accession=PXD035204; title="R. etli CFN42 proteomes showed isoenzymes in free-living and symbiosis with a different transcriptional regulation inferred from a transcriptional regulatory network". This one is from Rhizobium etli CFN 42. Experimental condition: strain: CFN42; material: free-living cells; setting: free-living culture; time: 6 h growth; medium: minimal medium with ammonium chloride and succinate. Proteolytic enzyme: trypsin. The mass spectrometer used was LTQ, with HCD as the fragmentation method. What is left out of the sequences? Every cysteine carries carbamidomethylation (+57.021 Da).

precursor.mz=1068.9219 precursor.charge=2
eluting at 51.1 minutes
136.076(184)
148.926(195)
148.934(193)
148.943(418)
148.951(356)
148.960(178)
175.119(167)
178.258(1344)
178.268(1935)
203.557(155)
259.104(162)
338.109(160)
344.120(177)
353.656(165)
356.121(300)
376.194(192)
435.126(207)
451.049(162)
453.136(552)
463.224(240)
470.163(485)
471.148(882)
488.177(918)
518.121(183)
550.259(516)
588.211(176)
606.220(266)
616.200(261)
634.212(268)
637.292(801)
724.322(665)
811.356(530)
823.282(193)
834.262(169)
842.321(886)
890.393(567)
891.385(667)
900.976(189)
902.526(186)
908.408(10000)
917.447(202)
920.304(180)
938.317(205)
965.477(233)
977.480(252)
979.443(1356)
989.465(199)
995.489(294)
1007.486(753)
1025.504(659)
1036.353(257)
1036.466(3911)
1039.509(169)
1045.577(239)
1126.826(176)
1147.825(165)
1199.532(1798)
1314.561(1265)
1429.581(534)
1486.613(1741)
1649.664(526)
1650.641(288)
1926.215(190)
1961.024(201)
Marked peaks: 175.119: y1; 376.194: y3; 463.224: y4; 550.259: y5; 637.292: y6; 724.322: y7; 811.356: y8; 908.408: y9; 979.443: y10; 1036.466: y11; 1199.532: y12; 1314.561: y13; 1429.581: y14; 1486.613: y15; 1649.664: y16; 259.104: b4; 488.177: b6; 823.282: b9; 938.317: b10; 890.393: y9-H2O; 891.385: y9-NH3; 356.121: b5-NH3; 470.163: b6-H2O; 471.148: b6-NH3; 634.212: b7-NH3; 920.304: b10-H2O; 344.120: int. GGND; 136.076: Y immonium
First choice: SGGGNDYGDDYGAPSSSSSSNR
Probability correct: 99%
Molecular formula: C83H121N27O40; Mass error: +1.3 ppm; Intensity explained: 70%; Backbone bonds with an ion: 16 of 21; Protein: Single-stranded DNA-binding protein (ssb, Q2K8E4); Residues: 134-155; Organism: Rhizobium etli; Measured neutral mass: 2135.829 Da; Order not fixed by the main ion series: S1-G4, N5-D6, S20-N21